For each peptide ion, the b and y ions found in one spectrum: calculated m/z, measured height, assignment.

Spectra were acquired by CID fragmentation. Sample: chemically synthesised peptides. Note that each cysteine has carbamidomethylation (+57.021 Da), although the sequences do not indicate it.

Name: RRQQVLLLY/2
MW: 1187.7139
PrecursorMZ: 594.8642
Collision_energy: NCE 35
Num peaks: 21
182.081 3 y1
285.167 5 b4²⁺
295.165 11 y2
313.210 5 b2
334.701 9 b5²⁺
391.243 31 b6²⁺
408.249 1 y3
441.268 3 b3
447.785 86 b7²⁺
504.327 100 b8²⁺
516.814 1 y8²⁺
521.333 2 y4
569.327 3 b4
620.402 1 y5
668.395 2 b5
748.460 1 y6
781.479 4 b6
876.519 1 y7
894.563 5 b7
1007.647 1 b8
1032.620 2 y8

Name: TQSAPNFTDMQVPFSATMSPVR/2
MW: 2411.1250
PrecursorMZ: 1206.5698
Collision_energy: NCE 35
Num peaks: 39
371.240 1 y3
388.183 1 b4
458.272 2 y4
485.235 1 b5
589.313 2 y5
599.278 1 b6
660.342 1 y12²⁺
690.360 6 y6
746.347 1 b7
761.397 2 y7
783.376 1 y14²⁺
833.900 1 y15²⁺
847.394 1 b8
848.429 3 y8
907.434 1 y16²⁺
962.421 3 b9
964.456 1 y17²⁺
995.498 1 y9
1012.982 36 y18²⁺
1048.501 8 y19²⁺
1092.017 6 y20²⁺
1092.551 100 y10
1093.462 43 b10
1156.046 1 y21²⁺
1191.619 12 y11
1221.521 1 b11
1319.678 6 y12
1320.589 27 b12
1417.642 1 b13
1450.718 7 y13
1564.710 1 b14
1565.745 5 y14
1651.742 1 b15
1666.793 6 y15
1722.779 3 b16
1813.861 2 y16
1823.827 1 b17
1927.904 1 y17
1954.867 2 b18

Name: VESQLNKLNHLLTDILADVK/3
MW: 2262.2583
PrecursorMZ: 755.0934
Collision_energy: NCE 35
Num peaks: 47
229.118 7 b2
246.181 21 y2
273.168 1 y5²⁺
316.150 4 b3
361.208 4 y3
387.224 1 y7²⁺
400.219 1 b7²⁺
432.245 6 y4
437.748 1 y8²⁺
444.209 3 b4
494.290 2 y9²⁺
513.783 2 b9²⁺
545.329 9 y5
550.832 2 y10²⁺
557.293 7 b5
619.361 18 y11²⁺
638.854 60 b11²⁺
658.413 20 y6
671.336 5 b6
676.383 8 y12²⁺
695.396 16 b12²⁺
732.925 11 y13²⁺
745.920 13 b13²⁺
773.440 17 y7
796.972 4 y14²⁺
799.431 4 b7
803.433 32 b14²⁺
859.975 22 b15²⁺
874.488 65 y8
912.515 11 b8
916.517 20 b16²⁺
952.036 7 b17²⁺
974.565 7 y17²⁺
987.572 100 y9
1018.081 76 y18²⁺
1026.558 15 b9
1059.084 14 b19²⁺
1100.656 26 y10
1163.617 7 b10
1237.715 3 y11
1276.701 3 b11
1351.758 1 y12
1389.785 2 b12
1464.842 1 y13
1490.833 1 b13
1605.859 1 b14
1706.980 1 y15

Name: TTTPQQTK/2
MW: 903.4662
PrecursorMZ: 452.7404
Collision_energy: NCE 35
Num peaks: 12
147.113 9 y1
203.103 41 b2
248.160 38 y2
252.642 10 y4²⁺
301.169 18 y5²⁺
304.150 53 b3
376.219 8 y3
401.203 10 b4
504.278 12 y4
601.330 61 y5
657.320 4 b6
702.378 100 y6

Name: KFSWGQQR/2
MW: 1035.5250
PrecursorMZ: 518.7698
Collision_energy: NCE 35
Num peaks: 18
175.119 3 y1
275.145 1 b4²⁺
276.171 12 b2
303.178 2 y2
337.672 1 y5²⁺
363.203 3 b3
367.685 1 b6²⁺
381.188 1 y6²⁺
431.236 3 y3
454.722 5 y7²⁺
488.258 25 y4
549.282 4 b4
606.303 1 b5
674.337 27 y5
734.362 2 b6
761.369 100 y6
862.421 5 b7
908.437 94 y7